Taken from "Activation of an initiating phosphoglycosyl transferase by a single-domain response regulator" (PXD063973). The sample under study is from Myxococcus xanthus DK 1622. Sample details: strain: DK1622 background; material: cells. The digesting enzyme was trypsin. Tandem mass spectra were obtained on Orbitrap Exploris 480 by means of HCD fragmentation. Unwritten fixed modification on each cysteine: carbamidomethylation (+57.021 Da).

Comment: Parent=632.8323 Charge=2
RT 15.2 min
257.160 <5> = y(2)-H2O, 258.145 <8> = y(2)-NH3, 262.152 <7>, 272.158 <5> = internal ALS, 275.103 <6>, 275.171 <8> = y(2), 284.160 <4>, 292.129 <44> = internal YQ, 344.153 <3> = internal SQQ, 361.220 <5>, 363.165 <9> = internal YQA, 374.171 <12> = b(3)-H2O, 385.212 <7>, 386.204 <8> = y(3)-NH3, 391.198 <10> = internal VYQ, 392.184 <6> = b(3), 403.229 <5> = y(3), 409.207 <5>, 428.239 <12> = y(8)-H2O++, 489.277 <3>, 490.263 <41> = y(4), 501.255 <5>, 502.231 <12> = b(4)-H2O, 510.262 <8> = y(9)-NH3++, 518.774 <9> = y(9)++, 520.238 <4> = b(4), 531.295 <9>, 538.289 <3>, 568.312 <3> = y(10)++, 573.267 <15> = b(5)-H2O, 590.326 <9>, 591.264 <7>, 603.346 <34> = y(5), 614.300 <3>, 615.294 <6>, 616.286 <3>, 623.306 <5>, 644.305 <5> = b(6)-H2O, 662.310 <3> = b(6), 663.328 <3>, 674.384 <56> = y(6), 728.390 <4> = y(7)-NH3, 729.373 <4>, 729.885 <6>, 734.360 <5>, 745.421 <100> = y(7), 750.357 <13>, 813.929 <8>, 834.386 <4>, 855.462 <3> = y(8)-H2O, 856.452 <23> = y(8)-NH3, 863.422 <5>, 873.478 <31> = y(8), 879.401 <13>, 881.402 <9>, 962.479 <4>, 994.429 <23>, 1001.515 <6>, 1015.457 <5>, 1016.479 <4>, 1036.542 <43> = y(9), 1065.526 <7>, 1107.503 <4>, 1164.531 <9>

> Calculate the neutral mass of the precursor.
By the relation M = (m/z − 1.00728) × 2, M is 1263.650 Da.

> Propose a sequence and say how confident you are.
EVYQAALSQQK
Chance of being right: 99%
Apparently also in the isolation window: VGLDECTQVSR, 2+, precursor 632.30. Ions: y(2) 262.152, y(3) 361.220, y(4) 489.277, y(5) 590.326, y(6) 750.357, y(7) 879.401, y(8) 994.429, y(9) 1107.503, y(10) 1164.531